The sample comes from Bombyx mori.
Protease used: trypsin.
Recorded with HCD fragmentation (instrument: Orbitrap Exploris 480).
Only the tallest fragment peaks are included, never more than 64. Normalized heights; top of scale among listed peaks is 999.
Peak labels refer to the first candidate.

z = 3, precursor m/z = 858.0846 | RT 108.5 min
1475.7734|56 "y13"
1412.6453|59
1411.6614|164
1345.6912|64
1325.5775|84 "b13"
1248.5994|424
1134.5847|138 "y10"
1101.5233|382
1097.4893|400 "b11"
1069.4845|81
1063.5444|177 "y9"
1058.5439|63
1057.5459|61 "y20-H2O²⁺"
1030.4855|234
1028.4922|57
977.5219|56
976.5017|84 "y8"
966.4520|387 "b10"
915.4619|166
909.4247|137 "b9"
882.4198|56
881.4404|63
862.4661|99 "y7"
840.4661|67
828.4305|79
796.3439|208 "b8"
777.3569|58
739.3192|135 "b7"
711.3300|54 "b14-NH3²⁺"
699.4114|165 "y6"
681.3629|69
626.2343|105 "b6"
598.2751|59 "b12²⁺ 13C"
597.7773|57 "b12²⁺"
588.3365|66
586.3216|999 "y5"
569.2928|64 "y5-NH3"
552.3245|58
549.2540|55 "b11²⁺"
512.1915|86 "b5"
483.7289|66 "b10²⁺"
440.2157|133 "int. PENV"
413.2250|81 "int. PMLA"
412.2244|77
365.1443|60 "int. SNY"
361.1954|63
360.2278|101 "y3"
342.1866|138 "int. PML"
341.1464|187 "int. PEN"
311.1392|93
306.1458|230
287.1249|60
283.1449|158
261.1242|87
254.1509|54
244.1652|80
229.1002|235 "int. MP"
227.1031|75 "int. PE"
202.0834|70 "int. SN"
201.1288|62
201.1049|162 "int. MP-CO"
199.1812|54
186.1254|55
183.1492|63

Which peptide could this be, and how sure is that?
DGMHANLGIGMPMLASNYIPENVK, probability 99%
Likely interfering peptide: SAFYFADSFEYTIR, 2+, precursor 858.90. Ions: 306.1458: b3 | 681.3629: y5 | 828.4305: y6 | 915.4619: y7 | 1030.4855: y8 | 1101.5233: y9 | 1248.5994: y10 | 1411.6614: y11